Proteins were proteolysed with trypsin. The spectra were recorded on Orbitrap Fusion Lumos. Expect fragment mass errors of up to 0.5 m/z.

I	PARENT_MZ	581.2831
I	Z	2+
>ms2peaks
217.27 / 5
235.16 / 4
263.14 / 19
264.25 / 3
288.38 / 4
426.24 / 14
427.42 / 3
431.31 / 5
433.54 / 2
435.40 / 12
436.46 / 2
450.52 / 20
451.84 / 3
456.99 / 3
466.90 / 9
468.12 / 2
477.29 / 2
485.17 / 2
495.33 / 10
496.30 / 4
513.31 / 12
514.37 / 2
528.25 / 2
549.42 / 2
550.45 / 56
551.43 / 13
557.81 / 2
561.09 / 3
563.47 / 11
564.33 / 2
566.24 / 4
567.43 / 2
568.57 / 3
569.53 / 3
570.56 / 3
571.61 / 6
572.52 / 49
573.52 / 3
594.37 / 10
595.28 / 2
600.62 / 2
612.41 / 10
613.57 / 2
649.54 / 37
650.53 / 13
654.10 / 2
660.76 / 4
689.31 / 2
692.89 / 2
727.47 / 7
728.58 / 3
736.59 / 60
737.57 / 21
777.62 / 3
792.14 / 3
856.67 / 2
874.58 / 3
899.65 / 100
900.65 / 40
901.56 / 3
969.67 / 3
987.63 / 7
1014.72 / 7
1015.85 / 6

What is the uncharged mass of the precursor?
Result 1160.552 Da; calc: (m/z − 1.00728) × 2.

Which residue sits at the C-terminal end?
Arginine [R].

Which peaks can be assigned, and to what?
288.38: y2 +LR
435.40: y3 +F
550.45: y4 +D
649.54: y5 +V
736.59: y6 +S
899.65: y7 +Y
450.52: y7++
1014.72: y8 +D
263.14: b2 +FD
426.24: b3 +Y
513.31: b4 +S
612.41: b5 +V
727.47: b6 +D
874.58: b7 +F
987.63: b8 +L
495.33: b4-H2O
594.37: b5-H2O
969.67: b8-H2O
235.16: a2
572.52: parent-H2O++
427.42: b3 M+1
436.46: y3 M+1
496.30: b4-H2O M+1
514.37: b4 M+1
551.43: y4 M+1
595.28: b5-H2O M+1
613.57: b5 M+1
650.53: y5 M+1
728.58: b6 M+1
737.57: y6 M+1
900.65: y7 M+1

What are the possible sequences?
#1 FDYSVDFLR | near certain